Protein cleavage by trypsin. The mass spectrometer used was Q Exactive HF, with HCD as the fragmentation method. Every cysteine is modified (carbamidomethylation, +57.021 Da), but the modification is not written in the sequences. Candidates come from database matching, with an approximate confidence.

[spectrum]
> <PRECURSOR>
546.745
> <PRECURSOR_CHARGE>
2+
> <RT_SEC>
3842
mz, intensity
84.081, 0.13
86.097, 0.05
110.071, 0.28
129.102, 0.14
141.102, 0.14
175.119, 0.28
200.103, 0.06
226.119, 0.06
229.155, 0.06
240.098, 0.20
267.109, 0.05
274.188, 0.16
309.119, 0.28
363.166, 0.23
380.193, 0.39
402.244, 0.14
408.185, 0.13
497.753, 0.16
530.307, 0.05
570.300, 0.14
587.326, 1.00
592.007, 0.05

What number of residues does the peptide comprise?
9 residues long.

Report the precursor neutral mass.
Taking the proton mass 1.00728 off the m/z and then multiplying by 2 gives 1091.475 Da.

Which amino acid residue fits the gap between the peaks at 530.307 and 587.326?
Spacing 57.019 -> glycine (G), residue mass 57.021.

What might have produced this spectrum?
1. (-17.03)-QQS(+79.97)VGQQVR, probability 99%

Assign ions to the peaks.
175.119: y_1, 240.098: b_2, 274.188: y_2, 309.119: b_3-H3PO4, 402.244: y_3, 408.185: b_4-H3PO4, 497.753: precursor-H3PO4++, 530.307: y_4, 570.300: y_5-NH3, 587.326: y_5

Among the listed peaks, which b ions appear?
b2.

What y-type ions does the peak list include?
y1, y2, y3, y4 and y5.